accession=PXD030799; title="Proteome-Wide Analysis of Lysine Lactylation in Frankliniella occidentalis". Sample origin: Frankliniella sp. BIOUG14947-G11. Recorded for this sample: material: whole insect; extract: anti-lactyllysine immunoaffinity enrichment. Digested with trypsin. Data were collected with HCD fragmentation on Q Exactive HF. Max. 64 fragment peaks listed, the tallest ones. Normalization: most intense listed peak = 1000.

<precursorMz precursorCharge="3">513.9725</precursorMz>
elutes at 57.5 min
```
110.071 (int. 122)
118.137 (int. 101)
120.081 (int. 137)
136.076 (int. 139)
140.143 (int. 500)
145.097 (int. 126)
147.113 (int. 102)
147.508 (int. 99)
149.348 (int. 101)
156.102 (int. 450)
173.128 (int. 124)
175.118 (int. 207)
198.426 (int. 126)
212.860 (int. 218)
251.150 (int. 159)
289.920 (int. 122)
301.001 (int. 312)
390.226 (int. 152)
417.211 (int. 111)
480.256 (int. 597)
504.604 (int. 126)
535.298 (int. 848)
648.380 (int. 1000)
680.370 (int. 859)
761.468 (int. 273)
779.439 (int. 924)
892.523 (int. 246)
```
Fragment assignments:
ion	m/z
y1	175.12
y4	480.26
y5	680.37
y6	779.44
y6++	390.23
y7	892.52
b2	251.15
b6	535.30
b7	648.38
b8	761.47
immonium H	110.07
immonium F	120.08
First choice: HLGGVAIIVK(+72.02)SFAR
Confidence: 90%
Calculated mass: 1538.8933 Da
Precursor mass error: +1.5 ppm
Bonds covered: 7 of 13
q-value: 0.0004
Stretches of unproven order: H1-L2, G3-A6, S11-A13